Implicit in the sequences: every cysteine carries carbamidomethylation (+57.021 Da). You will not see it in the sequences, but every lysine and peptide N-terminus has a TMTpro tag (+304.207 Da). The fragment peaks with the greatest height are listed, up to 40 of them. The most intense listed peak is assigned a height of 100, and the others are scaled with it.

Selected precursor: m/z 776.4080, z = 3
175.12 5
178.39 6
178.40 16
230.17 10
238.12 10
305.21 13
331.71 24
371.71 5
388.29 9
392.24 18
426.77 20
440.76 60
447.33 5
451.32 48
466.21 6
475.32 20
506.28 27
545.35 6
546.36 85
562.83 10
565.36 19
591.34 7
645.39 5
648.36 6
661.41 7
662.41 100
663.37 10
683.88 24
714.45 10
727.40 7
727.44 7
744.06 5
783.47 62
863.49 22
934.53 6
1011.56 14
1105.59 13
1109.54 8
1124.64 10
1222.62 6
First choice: GIAPAS[+79.9663]PMLGNASNPNK
Reliability: 99%
Modifications: phosphorylation on S6
Formula: C85[13C]14H166N23[15N]4O32PS
Precursor error: +0.9 ppm
Intensity explained: 62%
Species: Homo sapiens
Neutral mass: 2326.202 Da
Residues the ladder does not order: G1-I2, P4-A5, S6-M8, G10-N11, S13-N14
Peak assignments:
305.21: intact tag
331.71: y3^2
447.33: a2
451.32: y1
475.32: b2
546.36: b3
565.36: y2
645.39: y3-17
662.41: y3
714.45: b5
783.47: b6-98
863.49: y5
934.53: y6
1011.56: b8-98
1105.59: y8
1109.54: b8
1124.64: b9-98
1222.62: b9

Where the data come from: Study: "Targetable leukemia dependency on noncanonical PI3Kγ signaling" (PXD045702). The sample originates from Homo sapiens. Sample conditions: extract: phosphopeptide enrichment (Fe-NTA). Enzymatic digestion was performed using trypsin. The measurements used Orbitrap Fusion Lumos as the mass spectrometer and HCD for fragmentation.